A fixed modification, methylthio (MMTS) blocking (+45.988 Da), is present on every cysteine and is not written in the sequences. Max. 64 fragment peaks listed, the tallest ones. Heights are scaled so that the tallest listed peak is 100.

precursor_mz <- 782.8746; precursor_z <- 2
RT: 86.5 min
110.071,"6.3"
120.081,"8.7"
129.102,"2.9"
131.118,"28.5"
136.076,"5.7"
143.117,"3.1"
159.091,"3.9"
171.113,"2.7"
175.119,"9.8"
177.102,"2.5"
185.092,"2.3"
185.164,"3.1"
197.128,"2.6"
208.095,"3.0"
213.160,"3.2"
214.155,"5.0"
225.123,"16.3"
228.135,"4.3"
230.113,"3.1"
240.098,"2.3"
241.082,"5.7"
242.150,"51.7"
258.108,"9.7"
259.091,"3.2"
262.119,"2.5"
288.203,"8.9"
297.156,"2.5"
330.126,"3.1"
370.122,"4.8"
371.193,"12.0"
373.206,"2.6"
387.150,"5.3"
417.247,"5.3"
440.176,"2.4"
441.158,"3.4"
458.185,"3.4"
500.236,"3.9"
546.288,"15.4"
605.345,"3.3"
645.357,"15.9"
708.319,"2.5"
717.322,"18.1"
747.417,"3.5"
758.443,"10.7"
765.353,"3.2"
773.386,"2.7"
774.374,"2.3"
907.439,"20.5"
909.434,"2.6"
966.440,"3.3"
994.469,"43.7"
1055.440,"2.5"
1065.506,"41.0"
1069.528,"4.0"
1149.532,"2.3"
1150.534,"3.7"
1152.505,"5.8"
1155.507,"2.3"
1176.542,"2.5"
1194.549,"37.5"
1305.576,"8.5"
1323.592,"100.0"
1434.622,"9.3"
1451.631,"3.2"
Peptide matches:
* IQEEASCLVEELR: 99%
Calculated mass: 1563.7273 Da | Explained intensity: 77% | Observed mass: 1563.735 Da | Order not fixed by the main ion series: I1-Q2
Peak labels:
- 1323.592: y11
- 242.150: b2
- 994.469: y8
- 1065.506: y9
- 1194.549: y10
- 907.439: y7
- 717.322: y12-H2O^2
- 225.123: b2-NH3
- 645.357: y5
- 546.288: y4
- 371.193: b3
- 758.443: y6
- 175.119: y1
- 258.108: QE internal
- 1434.622: y12-NH3
- 288.203: y2
- 1305.576: y11-H2O
- 241.082: EE-H2O internal
- 387.150: QEE internal
- 417.247: y3
- 214.155: a2
- 500.236: b4
- 458.185: QEEA internal
- 213.160: LV internal
- 259.091: EE internal
- 185.164: LV-CO internal
- 230.113: QE-CO internal
- 1176.542: y10-H2O
- 240.098: QE-H2O internal

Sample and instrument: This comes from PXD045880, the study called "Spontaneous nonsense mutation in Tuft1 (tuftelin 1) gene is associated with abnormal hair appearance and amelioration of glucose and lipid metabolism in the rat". Species: Rattus norvegicus. Experimental condition: strain: BXH6 recombinant inbred; material: liver; genotype: wild type. The sample was digested using trypsin. The fragmentation method was HCD, and the measurements were made on Orbitrap Exploris 480.